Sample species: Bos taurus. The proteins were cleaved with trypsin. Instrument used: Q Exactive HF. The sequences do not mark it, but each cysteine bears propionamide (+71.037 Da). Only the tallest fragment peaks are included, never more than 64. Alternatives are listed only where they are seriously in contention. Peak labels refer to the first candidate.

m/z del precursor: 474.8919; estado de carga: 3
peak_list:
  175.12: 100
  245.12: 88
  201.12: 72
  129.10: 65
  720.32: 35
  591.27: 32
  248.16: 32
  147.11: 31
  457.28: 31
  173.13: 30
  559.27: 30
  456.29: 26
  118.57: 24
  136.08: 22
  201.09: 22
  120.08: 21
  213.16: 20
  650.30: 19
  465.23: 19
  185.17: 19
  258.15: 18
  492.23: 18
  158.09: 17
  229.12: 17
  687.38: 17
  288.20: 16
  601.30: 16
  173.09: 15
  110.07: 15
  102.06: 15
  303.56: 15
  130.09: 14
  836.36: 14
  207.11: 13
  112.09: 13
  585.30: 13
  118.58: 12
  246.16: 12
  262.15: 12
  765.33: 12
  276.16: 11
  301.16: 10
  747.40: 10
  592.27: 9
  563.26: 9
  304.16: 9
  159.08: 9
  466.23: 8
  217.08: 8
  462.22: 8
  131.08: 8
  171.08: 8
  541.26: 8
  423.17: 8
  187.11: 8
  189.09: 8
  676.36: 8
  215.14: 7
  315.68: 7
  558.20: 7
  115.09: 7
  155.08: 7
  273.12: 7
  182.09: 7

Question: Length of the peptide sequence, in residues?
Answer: The peptide has 13 residues.

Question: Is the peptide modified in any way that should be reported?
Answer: No.

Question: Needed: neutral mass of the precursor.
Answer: Computed: 1421.654 Da. Method: (m/z − 1.00728) × 3.

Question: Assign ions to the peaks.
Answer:
  102.06 immonium E
  129.10 y1-H2O
  130.09 y1-NH3
  147.11 y1
  173.09 b3(2+)
  189.09 a2
  217.08 b2
  248.16 y2
  466.23 b9(2+)
  492.23 y4
  541.26 b5-H2O
  559.27 b5
  563.26 y5
  650.30 y6
  765.33 y7

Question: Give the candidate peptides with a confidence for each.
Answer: TDKVDVDSAEDTK (prob. 0.99)

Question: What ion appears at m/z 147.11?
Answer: The annotation at m/z 147.11 is y1, which stands for the last residue (K), charge 1+.